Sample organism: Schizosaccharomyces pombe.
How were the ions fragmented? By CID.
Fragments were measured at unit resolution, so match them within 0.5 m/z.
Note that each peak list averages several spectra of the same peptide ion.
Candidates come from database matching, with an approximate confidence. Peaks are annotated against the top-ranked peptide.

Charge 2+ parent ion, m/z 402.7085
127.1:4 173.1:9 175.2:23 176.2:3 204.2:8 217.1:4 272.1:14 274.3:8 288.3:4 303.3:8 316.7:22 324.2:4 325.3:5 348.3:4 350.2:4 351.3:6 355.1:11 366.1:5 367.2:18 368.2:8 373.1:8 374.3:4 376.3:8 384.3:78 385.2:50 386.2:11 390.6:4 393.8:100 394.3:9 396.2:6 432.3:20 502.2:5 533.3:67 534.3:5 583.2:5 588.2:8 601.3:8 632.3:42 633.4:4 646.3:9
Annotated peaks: 204.2 y2, 303.3 y3, 432.3 y4, 533.3 y5, 632.3 y6, 316.7 y6++, 173.1 b2, 272.1 b3, 373.1 b4, 502.2 b5, 601.3 b6, 355.1 b4-H2O, 583.2 b6-H2O, 393.8 parent-H2O++, 534.3 y5 iso1, 633.4 y6 iso1
Suggested sequence: GDVTEVGK
Estimated probability: 99%
Next best: nothing close
PTMs: none
Monoisotopic mass: 803.4025 Da
Intensity explained: 54%
Bond coverage: 5 of 7
From protein: Uncharacterized oxidoreductase C30D10.05c (SPBC30D10.05c, O14351)
Residues: 59-66
Species: Schizosaccharomyces pombe
Residues whose order the peaks leave open: G1-D2, G7-K8